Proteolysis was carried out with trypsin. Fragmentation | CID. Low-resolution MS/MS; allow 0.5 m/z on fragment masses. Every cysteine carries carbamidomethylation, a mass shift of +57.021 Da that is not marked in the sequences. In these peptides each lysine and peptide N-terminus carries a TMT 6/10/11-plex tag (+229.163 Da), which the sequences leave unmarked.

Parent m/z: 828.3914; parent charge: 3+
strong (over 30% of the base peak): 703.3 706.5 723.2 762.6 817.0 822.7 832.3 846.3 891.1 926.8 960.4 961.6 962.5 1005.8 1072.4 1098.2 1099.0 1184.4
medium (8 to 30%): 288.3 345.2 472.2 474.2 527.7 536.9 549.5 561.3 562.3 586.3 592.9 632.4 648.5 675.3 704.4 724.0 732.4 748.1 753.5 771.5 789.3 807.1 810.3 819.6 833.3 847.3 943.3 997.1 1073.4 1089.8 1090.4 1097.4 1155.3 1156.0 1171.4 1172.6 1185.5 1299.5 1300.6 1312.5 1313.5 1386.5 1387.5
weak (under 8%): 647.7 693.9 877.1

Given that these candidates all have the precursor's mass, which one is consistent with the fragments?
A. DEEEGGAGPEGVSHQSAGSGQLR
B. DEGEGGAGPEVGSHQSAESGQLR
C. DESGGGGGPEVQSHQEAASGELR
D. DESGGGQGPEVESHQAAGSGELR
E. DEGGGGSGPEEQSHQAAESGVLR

C.

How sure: 99%
Explained peaks: prec-H2O³⁺ 822.7; b16²⁺ 891.1; y9 960.4; b8 846.3; y13²⁺ 706.5; b17²⁺ 926.8; b10 1072.4; y7 703.3; b14²⁺ 762.6; b21²⁺ 1098.2; y21²⁺ or b19²⁺ 1005.8; y8 832.3; y11 1184.4; b14-H2O²⁺ 753.5; y5 561.3; y10²⁺ 549.5; y11²⁺ 592.9; y6 632.4; b10 isotope 1073.4; y15²⁺ 819.6; b12 1299.5; b11 1171.4; y10 1097.4; b7 789.3; b12 isotope 1300.6; y11 isotope 1185.5; b8 isotope 847.3; b11 isotope 1172.6; y12 1312.5; y4 474.2; b13 1386.5; b22²⁺ 1155.3; y8 isotope 833.3; b6 732.4; y12 isotope 1313.5; y7 isotope 704.4; b9 943.3; b1 345.2; b11²⁺ 586.3; b13 isotope 1387.5; b5 675.3; y5 isotope 562.3; y15-H2O²⁺ 810.3; y12-H2O²⁺ 647.7; b13²⁺ 693.9